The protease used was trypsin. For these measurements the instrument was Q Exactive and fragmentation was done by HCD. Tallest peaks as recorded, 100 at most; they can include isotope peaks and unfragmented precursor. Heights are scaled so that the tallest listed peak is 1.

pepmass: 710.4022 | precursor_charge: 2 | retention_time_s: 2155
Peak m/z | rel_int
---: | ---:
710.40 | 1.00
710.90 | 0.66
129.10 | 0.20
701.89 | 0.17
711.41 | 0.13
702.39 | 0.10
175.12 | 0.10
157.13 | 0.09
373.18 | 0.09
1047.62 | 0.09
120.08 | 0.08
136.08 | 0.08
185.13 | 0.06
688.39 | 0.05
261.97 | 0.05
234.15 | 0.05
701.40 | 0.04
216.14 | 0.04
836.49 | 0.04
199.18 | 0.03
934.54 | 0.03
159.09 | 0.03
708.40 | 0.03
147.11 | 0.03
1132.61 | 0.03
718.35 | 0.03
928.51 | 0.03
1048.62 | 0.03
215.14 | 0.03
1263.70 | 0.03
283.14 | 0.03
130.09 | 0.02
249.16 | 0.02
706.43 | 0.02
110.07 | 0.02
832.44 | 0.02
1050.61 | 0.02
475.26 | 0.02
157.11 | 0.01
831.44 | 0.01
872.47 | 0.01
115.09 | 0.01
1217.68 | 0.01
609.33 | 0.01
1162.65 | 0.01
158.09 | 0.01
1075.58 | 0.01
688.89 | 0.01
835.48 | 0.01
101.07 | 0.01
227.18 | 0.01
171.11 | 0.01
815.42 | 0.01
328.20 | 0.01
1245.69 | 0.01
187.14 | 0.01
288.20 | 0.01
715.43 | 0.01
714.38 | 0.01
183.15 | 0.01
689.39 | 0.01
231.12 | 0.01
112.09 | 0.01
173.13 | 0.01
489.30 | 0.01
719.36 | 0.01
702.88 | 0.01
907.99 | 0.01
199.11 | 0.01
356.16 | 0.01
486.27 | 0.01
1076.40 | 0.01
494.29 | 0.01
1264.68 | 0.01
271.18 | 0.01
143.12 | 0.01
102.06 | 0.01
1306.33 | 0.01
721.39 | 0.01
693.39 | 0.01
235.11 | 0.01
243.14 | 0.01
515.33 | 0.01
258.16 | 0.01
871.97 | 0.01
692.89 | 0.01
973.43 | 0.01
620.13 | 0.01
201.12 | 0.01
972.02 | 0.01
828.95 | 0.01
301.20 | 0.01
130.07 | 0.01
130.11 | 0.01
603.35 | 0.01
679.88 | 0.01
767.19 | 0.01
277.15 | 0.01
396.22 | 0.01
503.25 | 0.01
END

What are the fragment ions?
| m/z | ion |
|---|---|
| 175.12 | y1 +R |
| 288.20 | y2 +I |
| 706.43 | y6 |
| 835.48 | y7 +E |
| 934.54 | y8 +V |
| 1047.62 | y9 +I |
| 1162.65 | y10 +D |
| 1263.70 | y11 +T |
| 258.16 | b2 +RT |
| 373.18 | b3 +D |
| 486.27 | b4 +I |
| 714.38 | b6 +VE |
| 815.42 | b7 +T |
| 928.51 | b8 +L |
| 1075.58 | b9 +F |
| 1132.61 | b10 +G |
| 1245.69 | b11 +I |
| 157.11 | y1-H2O |
| 158.09 | y1-NH3 |
| 271.18 | y2-NH3 |
| 328.20 | y3-NH3 |
| 475.26 | y4-NH3 |
| 356.16 | b3-NH3 |
| 701.40 | parent-H2O++ |
| 701.89 | parent-NH3++ |
| 710.40 | parent++ |
| 102.06 | imm(E) |
| 112.09 | imm(R-NH3) |
| 120.08 | imm(F) |
| 702.39 | parent-NH3++ M+1 |
| 710.90 | parent++ M+1 |
| 711.41 | parent++ M+2 |
| 1048.62 | y9 M+1 |

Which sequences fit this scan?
{"RTDIVETLFGIR": 0.99}

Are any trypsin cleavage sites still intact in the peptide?
After R1; 1 in total.

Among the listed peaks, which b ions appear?
b2, b3, b4, b6, b7, b8, b9, b10 and b11.

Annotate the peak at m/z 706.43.
m/z 706.43: y6, the last 6 residues (TLFGIR), charge 1+.

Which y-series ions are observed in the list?
y1, y2, y6, y7, y8, y9, y10 and y11.